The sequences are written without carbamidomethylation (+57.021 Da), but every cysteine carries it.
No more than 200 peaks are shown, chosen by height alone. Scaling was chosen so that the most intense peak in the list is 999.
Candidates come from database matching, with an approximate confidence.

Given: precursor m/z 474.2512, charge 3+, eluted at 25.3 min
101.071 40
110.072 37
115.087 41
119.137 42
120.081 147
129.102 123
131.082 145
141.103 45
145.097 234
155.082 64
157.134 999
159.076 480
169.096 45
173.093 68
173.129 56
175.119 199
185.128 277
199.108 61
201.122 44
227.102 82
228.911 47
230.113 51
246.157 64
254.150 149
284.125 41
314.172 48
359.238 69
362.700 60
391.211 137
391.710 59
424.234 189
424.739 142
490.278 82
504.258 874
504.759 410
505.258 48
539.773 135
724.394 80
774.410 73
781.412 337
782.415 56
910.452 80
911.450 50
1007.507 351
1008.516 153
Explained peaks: 175.119 y1, 359.238 y3, 490.278 y4, 314.172 y5 2+, 724.394 y6, 362.700 y6 2+, 781.412 y7, 391.211 y7 2+, 910.452 y8, 1007.507 y9, 504.258 y9 2+, 539.773 y10 2+, 185.128 b2, 254.150 b3-H2O, 157.134 a2, 131.082 internal-SA-CO, 141.103 internal-AP-CO, 155.082 internal-GP, 159.076 internal-SA, 169.096 internal-AP, 173.129 internal-LS-CO, 199.108 internal-PE-CO, 201.122 internal-LS, 227.102 internal-PE, 230.113 internal-SAA, 284.125 internal-PEG, 110.072 imm(H), 391.710 y7 2+ 13C, 504.759 y9 2+ 13C, 505.258 y9 2+ 13C2, 782.415 y7 13C, 911.450 y8 13C, 1008.516 y9 13C
Suggested sequence: ALSAAPEGPHMAIR (99%)
PTMs: none
Molecular formula: C61H101N19O18S
Theoretical neutral mass: 1419.7293 Da
Error: +1.8 ppm
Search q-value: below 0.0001
Protein's organism: Caulobacter vibrioides
Residues the ladder does not order: A1-L2, S3-A4, A12-I13

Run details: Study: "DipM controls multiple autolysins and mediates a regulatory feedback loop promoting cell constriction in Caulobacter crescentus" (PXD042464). The sample was obtained from Caulobacter vibrioides. Sample details: strain: NA1000 derivative; material: cells; extract: anti-FLAG co-immunoprecipitation after formaldehyde crosslinking. Digestion: trypsin. How were the spectra acquired? On Q Exactive Plus, using HCD.